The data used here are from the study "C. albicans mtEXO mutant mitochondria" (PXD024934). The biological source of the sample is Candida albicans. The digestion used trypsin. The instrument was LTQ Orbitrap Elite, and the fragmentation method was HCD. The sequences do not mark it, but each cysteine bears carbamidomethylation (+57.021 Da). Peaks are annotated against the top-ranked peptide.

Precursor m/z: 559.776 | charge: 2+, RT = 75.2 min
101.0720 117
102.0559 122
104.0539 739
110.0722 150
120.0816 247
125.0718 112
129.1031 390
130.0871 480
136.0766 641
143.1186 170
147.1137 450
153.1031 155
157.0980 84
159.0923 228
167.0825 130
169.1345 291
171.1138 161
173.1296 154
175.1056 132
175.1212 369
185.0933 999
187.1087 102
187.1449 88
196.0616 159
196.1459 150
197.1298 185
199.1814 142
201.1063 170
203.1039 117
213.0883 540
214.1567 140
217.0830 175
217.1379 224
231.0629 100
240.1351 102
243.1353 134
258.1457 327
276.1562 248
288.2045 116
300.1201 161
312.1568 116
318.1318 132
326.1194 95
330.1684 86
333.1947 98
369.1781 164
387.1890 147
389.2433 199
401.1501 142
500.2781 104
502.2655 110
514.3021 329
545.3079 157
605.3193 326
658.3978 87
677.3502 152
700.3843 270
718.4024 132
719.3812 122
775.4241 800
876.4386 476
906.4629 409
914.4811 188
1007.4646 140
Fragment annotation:
imm. E: 102.06
imm. M: 104.05
y1-H2O: 129.10
y1-NH3: 130.09
internal GL-CO: 143.12
y1: 147.11
internal GL: 171.11
a2: 185.09
b2: 213.09
internal SE: 217.08
internal EI: 243.14
y2-H2O: 258.15
y2: 276.16
internal LSE-H2O: 312.16
b3-H2O: 326.12
internal LSE: 330.17
internal GLSE: 387.19
y3: 389.24
b4: 401.15
y4-H2O: 500.28
y9++: 502.27
y5: 605.32
y6-H2O: 700.38
y6: 718.40
y7: 775.42
y8: 906.46
Proposed peptide: DPMGLSEIEK, secure
Monoisotopic mass: 1117.5325 Da | Observed mass: 1117.537 Da